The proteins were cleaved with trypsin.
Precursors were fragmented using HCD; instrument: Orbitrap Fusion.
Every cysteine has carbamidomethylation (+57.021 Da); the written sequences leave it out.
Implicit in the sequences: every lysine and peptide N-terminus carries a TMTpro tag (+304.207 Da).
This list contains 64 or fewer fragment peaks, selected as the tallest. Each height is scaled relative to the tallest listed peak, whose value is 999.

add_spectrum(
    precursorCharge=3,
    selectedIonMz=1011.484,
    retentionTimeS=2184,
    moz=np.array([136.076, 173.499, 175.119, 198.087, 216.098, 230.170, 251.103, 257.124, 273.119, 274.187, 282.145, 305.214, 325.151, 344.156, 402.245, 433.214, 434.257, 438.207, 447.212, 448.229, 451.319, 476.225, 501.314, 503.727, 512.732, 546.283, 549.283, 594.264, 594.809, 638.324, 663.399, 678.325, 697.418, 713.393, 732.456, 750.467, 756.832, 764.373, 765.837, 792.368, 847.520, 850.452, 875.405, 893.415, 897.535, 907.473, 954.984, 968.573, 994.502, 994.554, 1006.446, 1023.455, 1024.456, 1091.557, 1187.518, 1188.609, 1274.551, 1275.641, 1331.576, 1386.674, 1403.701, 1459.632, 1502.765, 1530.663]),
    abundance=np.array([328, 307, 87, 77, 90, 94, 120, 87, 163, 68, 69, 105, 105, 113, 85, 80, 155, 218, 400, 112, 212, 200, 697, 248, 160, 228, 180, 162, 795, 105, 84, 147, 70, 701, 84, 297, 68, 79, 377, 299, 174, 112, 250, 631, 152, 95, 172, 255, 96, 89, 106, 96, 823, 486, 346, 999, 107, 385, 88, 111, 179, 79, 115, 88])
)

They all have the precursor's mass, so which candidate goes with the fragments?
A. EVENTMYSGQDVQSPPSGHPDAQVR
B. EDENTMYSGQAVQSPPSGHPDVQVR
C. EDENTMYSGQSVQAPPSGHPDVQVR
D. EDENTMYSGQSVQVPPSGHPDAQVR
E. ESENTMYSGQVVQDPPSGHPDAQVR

B, namely EDENTMYSGQAVQSPPSGHPDVQVR. b and y ions matched to peaks: 4 for A, 27 for B, 22 for C, 13 for D and 5 for E.

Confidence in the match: very high
Ions assigned: imm(Y) = 136.076 | y1 = 175.119 | int(NT-H2O) = 198.087 | int(NT) = 216.098 | int(YS) = 251.103 | int(GQA) = 257.124 | int(SGQ) = 273.119 | y2 = 274.187 | int(SPP) = 282.145 | intact tag = 305.214 | int(SGQA) = 344.156 | y3 = 402.245 | b1 = 434.257 | int(PPSGH) = 476.225 | y4 = 501.314 | y10(2+) = 546.283 | b2 = 549.283 | y11(2+) = 594.809 | y12(2+) = 638.324 | b3 = 678.325 | y6 = 713.393 | a4 = 764.373 | b4 = 792.368 | y7 = 850.452 | b5-H2O = 875.405 | b5 = 893.415 | y8 = 907.473 | y9 = 994.502 | b6-H2O = 1006.446 | b6 = 1024.456 | y10 = 1091.557 | b7 = 1187.518 | y11 = 1188.609 | b8 = 1274.551 | y12 = 1275.641 | b9 = 1331.576 | y13-NH3 = 1386.674 | y13 = 1403.701 | b10 = 1459.632 | y14 = 1502.765 | b11 = 1530.663